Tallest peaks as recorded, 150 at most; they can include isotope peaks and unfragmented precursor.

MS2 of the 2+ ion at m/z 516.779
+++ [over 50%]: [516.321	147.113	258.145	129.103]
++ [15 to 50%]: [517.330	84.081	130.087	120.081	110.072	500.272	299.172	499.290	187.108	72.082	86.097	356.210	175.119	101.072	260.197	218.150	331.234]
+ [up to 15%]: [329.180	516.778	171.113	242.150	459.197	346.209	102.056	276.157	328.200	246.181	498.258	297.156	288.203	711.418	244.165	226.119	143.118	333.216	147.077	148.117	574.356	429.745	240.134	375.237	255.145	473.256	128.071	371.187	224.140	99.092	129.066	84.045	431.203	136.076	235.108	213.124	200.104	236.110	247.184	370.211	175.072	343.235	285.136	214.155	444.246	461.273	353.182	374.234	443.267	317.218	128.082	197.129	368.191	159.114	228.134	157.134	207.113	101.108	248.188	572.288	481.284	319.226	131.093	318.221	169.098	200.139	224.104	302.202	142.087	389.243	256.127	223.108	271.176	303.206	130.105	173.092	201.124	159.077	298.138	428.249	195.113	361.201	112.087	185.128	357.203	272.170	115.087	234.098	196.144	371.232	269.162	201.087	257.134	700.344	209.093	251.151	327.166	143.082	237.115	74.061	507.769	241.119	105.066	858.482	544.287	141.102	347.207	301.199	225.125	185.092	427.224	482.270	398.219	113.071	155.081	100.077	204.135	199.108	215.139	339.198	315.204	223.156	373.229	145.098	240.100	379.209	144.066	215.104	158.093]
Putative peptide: SSFHIQK(+58.01)K [likely]
Peak identities:
147.11 → y1
129.10 → y1-H2O
84.08 → immonium K-NH3
130.09 → y1-NH3
120.08 → immonium F
110.07 → immonium H
86.10 → immonium L/I
356.21 → y5²⁺
101.07 → immonium Q
516.78 → p²⁺
459.20 → b4
711.42 → y5
333.22 → y2
147.08 → a2
148.12 → y1 13C
574.36 → y4
429.75 → y6²⁺
473.26 → y7²⁺
84.05 → immonium Q-NH3
431.20 → a4
175.07 → b2
444.25 → y3-NH3
461.27 → y3
101.11 → immonium K
572.29 → b5
130.11 → y1-H2O 13C
428.25 → int(IQK(+58.01))
700.34 → b6
507.77 → p-H2O²⁺
858.48 → y6
544.29 → a5
398.22 → int(FHI)
315.20 → y2-H2O
379.21 → int(HIQ)

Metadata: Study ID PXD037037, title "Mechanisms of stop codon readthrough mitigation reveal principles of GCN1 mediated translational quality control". The study's record names Caenorhabditis elegans and Homo sapiens. Protease: trypsin. The mass spectrometer used was Q Exactive HF, with HCD as the fragmentation method.